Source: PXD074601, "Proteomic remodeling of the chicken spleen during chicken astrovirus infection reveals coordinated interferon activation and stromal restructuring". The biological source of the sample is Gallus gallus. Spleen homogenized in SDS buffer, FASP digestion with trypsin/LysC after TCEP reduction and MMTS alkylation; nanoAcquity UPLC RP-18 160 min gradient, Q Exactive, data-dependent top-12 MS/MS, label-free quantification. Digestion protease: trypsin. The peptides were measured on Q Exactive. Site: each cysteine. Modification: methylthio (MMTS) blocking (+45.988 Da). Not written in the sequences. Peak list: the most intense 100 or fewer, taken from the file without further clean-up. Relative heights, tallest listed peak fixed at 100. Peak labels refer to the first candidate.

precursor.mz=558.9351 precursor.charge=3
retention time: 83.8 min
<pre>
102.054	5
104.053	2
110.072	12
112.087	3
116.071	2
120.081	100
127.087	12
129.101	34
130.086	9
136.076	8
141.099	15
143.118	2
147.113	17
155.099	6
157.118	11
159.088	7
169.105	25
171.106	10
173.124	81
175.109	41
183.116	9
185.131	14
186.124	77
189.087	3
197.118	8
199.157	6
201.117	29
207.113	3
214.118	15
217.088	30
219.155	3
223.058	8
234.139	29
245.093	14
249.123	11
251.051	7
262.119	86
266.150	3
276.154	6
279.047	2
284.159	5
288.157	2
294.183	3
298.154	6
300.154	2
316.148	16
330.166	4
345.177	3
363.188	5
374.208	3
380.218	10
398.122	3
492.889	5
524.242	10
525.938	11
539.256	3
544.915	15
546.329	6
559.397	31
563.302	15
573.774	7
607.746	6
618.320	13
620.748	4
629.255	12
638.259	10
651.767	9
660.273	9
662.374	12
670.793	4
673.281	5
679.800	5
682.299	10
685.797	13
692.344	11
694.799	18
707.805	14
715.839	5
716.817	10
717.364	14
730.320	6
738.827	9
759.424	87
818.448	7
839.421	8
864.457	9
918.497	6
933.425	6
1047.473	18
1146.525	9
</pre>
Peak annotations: 147.113 = y1, 546.329 = y6, 933.425 = y9, 1047.473 = y10, 524.242 = y10²⁺, 1146.525 = y11, 573.774 = y11²⁺, 214.118 = b2, 130.086 = y1-NH3, 186.124 = a2, 110.072 = imm H
Match: NVTDVVNTCHAAGISK
Confidence: 90%
Modified residues: only the fixed ones; Precursor error: -1.8 ppm; Explained intensity: 15%; Bonds covered: 6 of 15; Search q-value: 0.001; Protein match: RNA-splicing ligase RtcB homolog (RTCB, F1NYI3); Protein's organism: Gallus gallus; Measured neutral mass: 1673.783 Da; Order taken from the database: N1-V2, T3-V5, T8-H10, A11-S15